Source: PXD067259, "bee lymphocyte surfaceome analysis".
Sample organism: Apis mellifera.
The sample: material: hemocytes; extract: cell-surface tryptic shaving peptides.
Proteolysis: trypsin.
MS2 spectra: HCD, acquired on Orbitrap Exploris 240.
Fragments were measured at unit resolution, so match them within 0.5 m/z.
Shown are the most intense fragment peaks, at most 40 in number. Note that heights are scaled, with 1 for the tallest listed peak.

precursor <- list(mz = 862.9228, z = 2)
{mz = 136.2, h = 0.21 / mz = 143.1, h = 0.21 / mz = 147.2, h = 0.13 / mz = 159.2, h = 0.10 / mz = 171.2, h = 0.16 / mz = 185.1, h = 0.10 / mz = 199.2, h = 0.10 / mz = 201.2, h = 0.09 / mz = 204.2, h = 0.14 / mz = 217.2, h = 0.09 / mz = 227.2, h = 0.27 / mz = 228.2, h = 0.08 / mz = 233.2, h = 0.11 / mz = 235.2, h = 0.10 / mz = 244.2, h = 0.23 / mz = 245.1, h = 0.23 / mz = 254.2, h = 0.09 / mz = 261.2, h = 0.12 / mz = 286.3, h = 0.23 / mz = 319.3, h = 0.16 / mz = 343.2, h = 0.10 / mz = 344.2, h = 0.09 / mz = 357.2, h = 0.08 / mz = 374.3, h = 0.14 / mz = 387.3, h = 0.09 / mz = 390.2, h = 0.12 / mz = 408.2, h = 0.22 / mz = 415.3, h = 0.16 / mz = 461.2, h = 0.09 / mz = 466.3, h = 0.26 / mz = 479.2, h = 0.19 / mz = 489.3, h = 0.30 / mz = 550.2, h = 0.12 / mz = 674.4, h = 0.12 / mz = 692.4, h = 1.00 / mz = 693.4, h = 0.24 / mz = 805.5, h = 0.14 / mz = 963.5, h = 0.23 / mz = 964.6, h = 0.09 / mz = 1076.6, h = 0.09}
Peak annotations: 147.2 y1 | 204.2 y2 | 319.3 y3 | 466.3 y4 | 692.4 y6 | 805.5 y7 | 963.5 y9 | 1076.6 y10 | 171.2 b2 | 286.3 b3 | 415.3 b4 | 674.4 y6-H2O | 143.1 a2 | 387.3 a4 | 550.2 a5 | 136.2 imm Y | 693.4 y6 iso1 | 964.6 y9 iso1
Peptide candidates:
* AVDEYAISALPEFDGK [very strong]
PTMs: none
Calculated mass: 1723.8305 Da
Precursor mass error: +0.3 ppm
Share of listed intensity explained: 55%
Cleavages seen: 11 of 15
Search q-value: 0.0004
Measured neutral mass: 1723.831 Da
Cleavage: one end was not made by the enzyme